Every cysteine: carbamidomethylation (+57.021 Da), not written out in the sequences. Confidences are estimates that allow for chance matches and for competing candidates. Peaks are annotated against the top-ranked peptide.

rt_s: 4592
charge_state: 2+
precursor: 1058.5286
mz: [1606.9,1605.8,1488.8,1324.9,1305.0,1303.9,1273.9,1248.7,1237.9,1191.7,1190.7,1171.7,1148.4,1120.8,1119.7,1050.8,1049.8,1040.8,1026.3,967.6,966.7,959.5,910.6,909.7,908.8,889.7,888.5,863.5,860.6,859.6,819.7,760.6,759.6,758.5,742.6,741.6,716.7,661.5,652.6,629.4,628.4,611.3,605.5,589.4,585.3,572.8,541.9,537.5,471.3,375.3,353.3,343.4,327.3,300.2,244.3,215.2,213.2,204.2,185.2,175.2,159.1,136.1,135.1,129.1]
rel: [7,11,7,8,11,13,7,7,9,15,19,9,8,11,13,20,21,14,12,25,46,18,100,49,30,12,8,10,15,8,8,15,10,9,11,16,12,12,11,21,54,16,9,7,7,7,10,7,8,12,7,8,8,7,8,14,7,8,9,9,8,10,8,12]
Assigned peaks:
y(1) +R	175.2
y(3) +AE	375.3
y(6) +PGV	628.4
y(7) +L	741.6
y(8) +F	888.5
y(9) +A	959.5
y(10) +C	1119.7
y(11) +A	1190.7
y(12) +L	1303.9
y(12)(2+)	652.6
y(15) +SNT	1605.8
y(19)(2+)	966.7
b(2) +PS	185.2
b(4) +PA	353.3
b(15)	1488.8
y(6)-NH3	611.3
parent-H2O(2+)	1049.8
y(6) M+1	629.4
y(10) M+1	1120.8
y(11) M+1	1191.7
y(12) M+1	1305.0
y(15) M+1	1606.9
Assignment: PSPASASNTLACAFLPGVAER - firm, 99%
PTMs: only the fixed ones | Elemental formula: C91H146N26O30S | Precursor error: +0.4 ppm | Share of listed intensity explained: 38% | Precursor neutral mass: 2115.043 Da | Order not shown by the fragments: P1-S2, P3-A4, S5-A6, S7-T9, P16-V18, A19-E20

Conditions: The sample under study is from Arabidopsis thaliana. Recorded for this sample: material: seedlings; time: 10 days old. Enzyme used for proteolysis: trypsin. The data come from Orbitrap Fusion. Fragment masses are of low resolution, good to about 0.5 m/z.